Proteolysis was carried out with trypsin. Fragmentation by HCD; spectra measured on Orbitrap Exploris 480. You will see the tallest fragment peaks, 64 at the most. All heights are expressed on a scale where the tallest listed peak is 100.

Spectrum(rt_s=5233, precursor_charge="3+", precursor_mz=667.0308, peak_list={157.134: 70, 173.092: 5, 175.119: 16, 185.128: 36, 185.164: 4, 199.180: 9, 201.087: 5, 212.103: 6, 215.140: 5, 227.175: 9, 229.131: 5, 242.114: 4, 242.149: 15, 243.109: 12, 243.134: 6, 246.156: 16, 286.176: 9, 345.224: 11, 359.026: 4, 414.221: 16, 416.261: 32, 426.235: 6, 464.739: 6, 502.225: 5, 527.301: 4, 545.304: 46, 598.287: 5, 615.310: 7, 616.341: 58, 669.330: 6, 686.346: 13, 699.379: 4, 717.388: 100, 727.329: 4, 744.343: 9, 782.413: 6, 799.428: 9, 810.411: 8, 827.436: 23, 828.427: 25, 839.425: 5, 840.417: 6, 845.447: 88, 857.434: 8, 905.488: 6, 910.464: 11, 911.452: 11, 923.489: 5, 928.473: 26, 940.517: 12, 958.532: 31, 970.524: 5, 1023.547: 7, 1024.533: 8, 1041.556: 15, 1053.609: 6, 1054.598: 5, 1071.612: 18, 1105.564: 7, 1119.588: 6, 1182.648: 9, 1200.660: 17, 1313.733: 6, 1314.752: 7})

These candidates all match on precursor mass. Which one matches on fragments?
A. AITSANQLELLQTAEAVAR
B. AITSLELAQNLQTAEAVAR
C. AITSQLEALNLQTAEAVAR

Result: A, AITSANQLELLQTAEAVAR. Matched b and y ions per candidate: 18 for A, 12 for B and 12 for C.

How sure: 0.99
Fragment ions: y7 at 717.388; y8 at 845.447; a2 at 157.134; y6 at 616.341; y5 at 545.304; b2 at 185.128; y4 at 416.261; y9 at 958.532; b9 at 928.473; y8-NH3 at 828.427; y8-H2O at 827.436; y10 at 1071.612; y11 at 1200.660; y8-H2O^2 at 414.221; y2 at 246.156; y1 at 175.119; b10 at 1041.556; internal QL at 242.149; b7 at 686.346; y9-H2O at 940.517; internal NQ at 243.109; b9-NH3 at 911.452; b9-H2O at 910.464; y3 at 345.224; y11-H2O at 1182.648; internal LL-CO at 199.180; b3 at 286.176; internal LL at 227.175; b8 at 799.428; b10-NH3 at 1024.533; b10-H2O at 1023.547; y12 at 1313.733; internal LE at 243.134; b5-H2O at 426.235; y10-H2O at 1053.609; internal AE at 201.087; y10-NH3 at 1054.598; internal IT at 215.140; internal TA at 173.092; y2-NH3 at 229.131; y7-H2O at 699.379